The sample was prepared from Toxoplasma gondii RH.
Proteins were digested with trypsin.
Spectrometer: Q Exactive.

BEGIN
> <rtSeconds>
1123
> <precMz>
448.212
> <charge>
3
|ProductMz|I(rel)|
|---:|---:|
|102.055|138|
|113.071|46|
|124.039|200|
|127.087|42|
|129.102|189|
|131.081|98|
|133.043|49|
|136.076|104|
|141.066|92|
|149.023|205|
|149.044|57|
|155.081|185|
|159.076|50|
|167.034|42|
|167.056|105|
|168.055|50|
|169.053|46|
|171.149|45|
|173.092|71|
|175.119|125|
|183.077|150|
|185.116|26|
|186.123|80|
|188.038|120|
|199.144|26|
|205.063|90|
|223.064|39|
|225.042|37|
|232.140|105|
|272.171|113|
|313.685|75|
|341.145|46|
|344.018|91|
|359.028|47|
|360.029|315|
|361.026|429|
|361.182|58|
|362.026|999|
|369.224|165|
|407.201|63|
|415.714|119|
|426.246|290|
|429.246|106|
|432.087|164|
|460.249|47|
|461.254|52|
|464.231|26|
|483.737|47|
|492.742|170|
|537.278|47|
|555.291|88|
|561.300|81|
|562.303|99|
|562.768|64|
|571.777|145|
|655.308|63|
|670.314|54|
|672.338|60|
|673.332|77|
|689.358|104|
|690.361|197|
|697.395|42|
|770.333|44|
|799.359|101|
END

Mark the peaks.
175.12 y1 +R
272.17 y2 +P
369.22 y3 +P
185.12 y3^2+
426.25 y4 +G
555.29 y5 +E
670.31 y6 +D
799.36 y7 +E
464.23 y8^2+ +K
492.74 y9^2+ +G
571.78 y11^2+ +GT
537.28 y5-18
483.74 y9-18^2+
562.77 y11-18^2+
183.08 b2-18
341.15 b4-18
655.31 b7-18
770.33 b8-18
102.06 a1
173.09 a2

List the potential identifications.
EAGTGKEDEGPPR
Reliability: 0.99

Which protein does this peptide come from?
RecQ-mediated genome instability protein 1 (BN1205_087270, B9QPW3), residues 218 to 230.

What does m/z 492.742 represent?
m/z 492.742 is identified as y9^2+, representing the last 9 residues (GKEDEGPPR), charge 2+.

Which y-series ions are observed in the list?
y1, y2, y3, y4, y5, y6, y7, y8, y9 and y11.

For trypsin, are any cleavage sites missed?
1 skipped, after K6.